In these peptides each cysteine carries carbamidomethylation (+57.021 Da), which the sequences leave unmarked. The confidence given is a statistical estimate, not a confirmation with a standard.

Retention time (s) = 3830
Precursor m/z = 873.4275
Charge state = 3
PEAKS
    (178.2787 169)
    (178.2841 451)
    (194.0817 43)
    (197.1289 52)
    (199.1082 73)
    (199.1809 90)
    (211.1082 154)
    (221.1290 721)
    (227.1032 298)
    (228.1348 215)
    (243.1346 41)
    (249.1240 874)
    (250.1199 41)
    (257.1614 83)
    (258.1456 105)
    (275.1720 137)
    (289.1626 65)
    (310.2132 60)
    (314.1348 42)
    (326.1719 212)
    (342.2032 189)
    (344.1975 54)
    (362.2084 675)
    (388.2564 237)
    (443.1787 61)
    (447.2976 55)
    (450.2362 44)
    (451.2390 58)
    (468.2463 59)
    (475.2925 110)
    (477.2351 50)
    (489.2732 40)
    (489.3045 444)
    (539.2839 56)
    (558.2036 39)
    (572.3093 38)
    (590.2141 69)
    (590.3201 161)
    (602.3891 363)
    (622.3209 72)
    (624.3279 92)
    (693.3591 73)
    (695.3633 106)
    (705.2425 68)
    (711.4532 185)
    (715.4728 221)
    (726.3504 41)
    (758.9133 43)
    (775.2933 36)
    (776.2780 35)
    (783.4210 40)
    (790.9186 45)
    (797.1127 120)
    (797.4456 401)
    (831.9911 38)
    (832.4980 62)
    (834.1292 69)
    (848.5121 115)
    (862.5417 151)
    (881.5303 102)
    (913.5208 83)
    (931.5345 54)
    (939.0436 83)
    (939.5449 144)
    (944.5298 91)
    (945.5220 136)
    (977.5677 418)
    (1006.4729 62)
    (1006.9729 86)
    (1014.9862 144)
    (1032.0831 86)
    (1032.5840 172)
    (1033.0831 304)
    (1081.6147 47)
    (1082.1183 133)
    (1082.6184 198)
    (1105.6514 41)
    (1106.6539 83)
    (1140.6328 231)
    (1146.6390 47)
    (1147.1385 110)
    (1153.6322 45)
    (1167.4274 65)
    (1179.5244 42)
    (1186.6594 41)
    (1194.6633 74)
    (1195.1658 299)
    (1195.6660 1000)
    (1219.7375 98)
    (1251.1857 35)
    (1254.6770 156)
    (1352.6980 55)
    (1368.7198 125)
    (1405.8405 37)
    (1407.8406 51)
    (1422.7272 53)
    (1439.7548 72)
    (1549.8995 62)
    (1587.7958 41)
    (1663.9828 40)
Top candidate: TFLIDPSEEM(+15.99)ANNYDFLLTLQK
Chance of being right: 98%
Not ruled out: nothing close
Modifications: oxidation on M10
Elemental formula: C118H180N26O39S
Monoisotopic mass: 2617.2622 Da
Matched intensity: 46%
Backbone bonds with an ion: 15 of 21
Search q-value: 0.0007
Peak assignments: 275.1720 is y2, 388.2564 is y3, 489.3045 is y4, 602.3891 is y5, 715.4728 is y6, 862.5417 is y7, 977.5677 is y8, 1140.6328 is y9, 1254.6770 is y10, 1368.7198 is y11, 1439.7548 is y12, 1014.9862 is y17^2, 249.1240 is b2, 362.2084 is b3, 475.2925 is b4, 590.3201 is b5, 1179.5244 is b10, 257.1614 is y2-18, 258.1456 is y2-17, 1422.7272 is y12-17, 1006.4729 is y17-17^2, 344.1975 is b3-18, 572.3093 is b5-18, 221.1290 is a2, 447.2976 is a4, 314.1348 is internal-PSE, 326.1719 is internal-IDP, 342.2032 is internal-LID, 443.1787 is internal-PSEE, 489.2732 is internal-FLID, 590.2141 is internal-PSEEM(+15.99), 1006.9729 is y17-17^2 M+1

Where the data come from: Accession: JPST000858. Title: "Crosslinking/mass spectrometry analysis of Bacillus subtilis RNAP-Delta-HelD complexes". Sulfo-SDA photo-crosslinking, SDS-PAGE band excision, in-gel digestion, StageTip desalting; 10% injected directly, 90% SEC-fractionated (Superdex Peptide); C18 nanoLC, Orbitrap Fusion Lumos DDA, HCD, charge 3-7+. Recorded for this sample: organism: Bacillus subtilis; material: purified RNA polymerase complex; genotype: RNAP from helD and rpoE (delta) deletion strain; treatment: HelD added; extract: SEC-enriched crosslinked peptides; fraction: SEC fraction 6. Proteolysis: trypsin. Note that the instrument was Orbitrap Fusion Lumos.